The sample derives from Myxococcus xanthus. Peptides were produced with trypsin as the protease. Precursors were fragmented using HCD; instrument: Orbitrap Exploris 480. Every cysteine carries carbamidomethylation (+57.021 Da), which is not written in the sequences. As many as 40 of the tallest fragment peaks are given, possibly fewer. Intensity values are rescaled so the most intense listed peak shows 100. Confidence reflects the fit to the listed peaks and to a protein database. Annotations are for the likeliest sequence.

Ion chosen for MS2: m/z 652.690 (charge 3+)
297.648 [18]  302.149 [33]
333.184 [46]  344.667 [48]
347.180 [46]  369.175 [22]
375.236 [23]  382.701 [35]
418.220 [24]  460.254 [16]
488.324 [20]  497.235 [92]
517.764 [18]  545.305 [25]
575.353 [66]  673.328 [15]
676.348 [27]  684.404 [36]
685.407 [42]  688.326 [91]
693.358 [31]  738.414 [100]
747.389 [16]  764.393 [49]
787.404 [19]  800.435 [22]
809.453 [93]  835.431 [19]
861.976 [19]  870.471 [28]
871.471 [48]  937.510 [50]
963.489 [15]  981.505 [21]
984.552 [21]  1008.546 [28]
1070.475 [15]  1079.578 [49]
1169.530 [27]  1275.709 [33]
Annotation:
internal PAAE: 369.175
y3: 375.236
y8-H2O²⁺: 460.254
y4: 488.324
internal PAAEQ: 497.235
y5: 575.353
y6: 738.414
y7: 809.453
y8: 937.510
y9: 1008.546
y10: 1079.578
y12: 1275.709
Rank 1: AIPAAEQPVAAQAYSLSLR
How sure: 99%
Modifications: none
Formula: C87H142N24O27
Theoretical neutral mass: 1955.0476 Da
Matched intensity: 41%
Bonds covered: 9 of 18
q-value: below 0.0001
Observed mass: 1955.048 Da